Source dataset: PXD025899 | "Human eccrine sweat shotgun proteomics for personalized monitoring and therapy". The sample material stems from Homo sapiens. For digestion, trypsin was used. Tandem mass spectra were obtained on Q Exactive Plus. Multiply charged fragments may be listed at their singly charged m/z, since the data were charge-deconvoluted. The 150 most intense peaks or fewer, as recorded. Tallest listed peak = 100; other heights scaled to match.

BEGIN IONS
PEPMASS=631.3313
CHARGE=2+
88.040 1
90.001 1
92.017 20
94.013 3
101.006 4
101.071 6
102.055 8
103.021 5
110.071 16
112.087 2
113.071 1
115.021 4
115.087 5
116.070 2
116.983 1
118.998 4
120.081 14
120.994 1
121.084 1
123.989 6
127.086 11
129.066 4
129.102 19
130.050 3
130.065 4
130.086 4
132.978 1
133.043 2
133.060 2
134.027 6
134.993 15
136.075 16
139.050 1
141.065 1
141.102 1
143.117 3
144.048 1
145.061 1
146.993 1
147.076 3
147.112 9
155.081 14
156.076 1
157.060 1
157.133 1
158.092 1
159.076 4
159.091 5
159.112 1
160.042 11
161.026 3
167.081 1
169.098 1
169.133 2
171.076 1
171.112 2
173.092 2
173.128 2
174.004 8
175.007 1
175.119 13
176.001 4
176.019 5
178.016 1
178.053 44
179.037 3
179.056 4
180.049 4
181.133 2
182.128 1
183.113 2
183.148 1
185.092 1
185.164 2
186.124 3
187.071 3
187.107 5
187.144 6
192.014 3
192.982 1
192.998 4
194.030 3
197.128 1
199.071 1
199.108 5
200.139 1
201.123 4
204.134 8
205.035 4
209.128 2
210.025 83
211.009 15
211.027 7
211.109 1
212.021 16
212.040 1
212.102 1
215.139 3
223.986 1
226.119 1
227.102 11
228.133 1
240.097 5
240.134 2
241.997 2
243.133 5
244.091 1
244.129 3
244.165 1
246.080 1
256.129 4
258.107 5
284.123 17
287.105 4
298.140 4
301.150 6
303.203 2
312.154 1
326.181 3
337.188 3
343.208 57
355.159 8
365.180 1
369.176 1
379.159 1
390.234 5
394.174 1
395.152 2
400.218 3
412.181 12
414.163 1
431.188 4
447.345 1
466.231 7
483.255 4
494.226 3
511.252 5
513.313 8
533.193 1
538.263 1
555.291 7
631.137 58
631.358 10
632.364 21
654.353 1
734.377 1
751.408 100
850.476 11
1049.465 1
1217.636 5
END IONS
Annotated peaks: 175.12 -> y1 +R, 343.21 -> y3 +PA, 555.29 -> y5 +PD, 654.35 -> y6 +V, 751.41 -> y7 +P, 850.48 -> y8 +V, 155.08 -> b2 +GP, 284.12 -> b3 +E, 412.18 -> b4 +Q, 511.25 -> b5 +V, 158.09 -> y1-NH3, 326.18 -> y3-NH3, 538.26 -> y5-NH3, 734.38 -> y7-NH3, 394.17 -> b4-H2O, 395.15 -> b4-NH3, 494.23 -> b5-NH3, 127.09 -> a2, 256.13 -> a3, 483.26 -> a5, 312.15 -> internal-VPD, 355.16 -> internal-PEQ, 88.04 -> imm. D, 101.07 -> imm. Q, 102.06 -> imm. E, 112.09 -> imm. R-NH3
Match: GPEQVPVPDPAR
Confidence in the match: very strong, 99%
Modified residues: none; Formula: C55H88N16O18; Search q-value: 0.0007; Protein match: Solute carrier family 38 member 10 (SLC38A10, Q9HBR0); Residues: 854-865; Species: Homo sapiens; Neutral mass: 1260.648 Da